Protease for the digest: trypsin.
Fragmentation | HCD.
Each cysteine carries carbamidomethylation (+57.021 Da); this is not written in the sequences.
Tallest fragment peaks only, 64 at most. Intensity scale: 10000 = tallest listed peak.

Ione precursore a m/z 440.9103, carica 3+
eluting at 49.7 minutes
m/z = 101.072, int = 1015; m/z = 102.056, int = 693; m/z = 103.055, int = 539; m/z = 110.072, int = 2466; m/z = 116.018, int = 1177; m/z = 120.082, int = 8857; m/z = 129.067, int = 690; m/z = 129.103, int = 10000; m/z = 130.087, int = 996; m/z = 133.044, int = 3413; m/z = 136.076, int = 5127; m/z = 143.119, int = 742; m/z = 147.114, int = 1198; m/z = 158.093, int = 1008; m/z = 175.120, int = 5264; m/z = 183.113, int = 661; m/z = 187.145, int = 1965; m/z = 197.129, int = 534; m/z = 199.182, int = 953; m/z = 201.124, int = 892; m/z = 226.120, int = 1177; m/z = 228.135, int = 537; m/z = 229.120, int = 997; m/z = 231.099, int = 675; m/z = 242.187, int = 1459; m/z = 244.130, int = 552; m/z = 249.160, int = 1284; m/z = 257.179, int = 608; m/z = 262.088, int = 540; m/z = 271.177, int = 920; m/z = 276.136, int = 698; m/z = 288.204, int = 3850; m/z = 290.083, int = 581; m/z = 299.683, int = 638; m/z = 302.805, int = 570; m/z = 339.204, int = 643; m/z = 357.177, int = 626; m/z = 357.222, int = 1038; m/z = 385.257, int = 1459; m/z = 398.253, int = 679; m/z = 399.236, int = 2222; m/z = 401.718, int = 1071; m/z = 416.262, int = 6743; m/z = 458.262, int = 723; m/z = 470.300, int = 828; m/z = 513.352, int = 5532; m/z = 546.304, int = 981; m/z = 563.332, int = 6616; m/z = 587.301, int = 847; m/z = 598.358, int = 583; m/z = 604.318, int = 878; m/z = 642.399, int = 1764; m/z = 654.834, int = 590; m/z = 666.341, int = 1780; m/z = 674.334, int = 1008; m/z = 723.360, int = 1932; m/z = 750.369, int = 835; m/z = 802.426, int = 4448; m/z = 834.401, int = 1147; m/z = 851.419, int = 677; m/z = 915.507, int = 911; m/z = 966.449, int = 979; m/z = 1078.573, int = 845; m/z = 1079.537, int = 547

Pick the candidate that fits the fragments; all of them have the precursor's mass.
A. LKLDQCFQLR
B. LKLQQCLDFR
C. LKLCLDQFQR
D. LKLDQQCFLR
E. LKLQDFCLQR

A = LKLDQCFQLR.

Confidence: 99%
Matched peaks: y1 +R = 175.120 | y2 +L = 288.204 | y3 +Q = 416.262 | y4 +F = 563.332 | y5 +C = 723.360 | y6 +Q = 851.419 | y7 +D = 966.449 | y8 +L = 1079.537 | y9++ +K = 604.318 | b2 +LK = 242.187 | b4 +LD = 470.300 | b5 +Q = 598.358 | b5++ = 299.683 | y1-NH3 = 158.093 | y2-NH3 = 271.177 | y3-H2O = 398.253 | y3-NH3 = 399.236 | y4-NH3 = 546.304 | y6-NH3 = 834.401 | LD-CO internal = 201.124 | LD internal = 229.120 | FQ internal = 276.136 | LDQ internal = 357.177 | immonium Q = 101.072 | immonium F = 120.082 | immonium C(cam) = 133.044
Probably mixed in: VDKITEYLCEPLRK (4+), giving y1 = 147.114 | y4 = 513.352 | y5 = 642.399 | y6 = 802.426 | y7 = 915.507 | y8 = 1078.573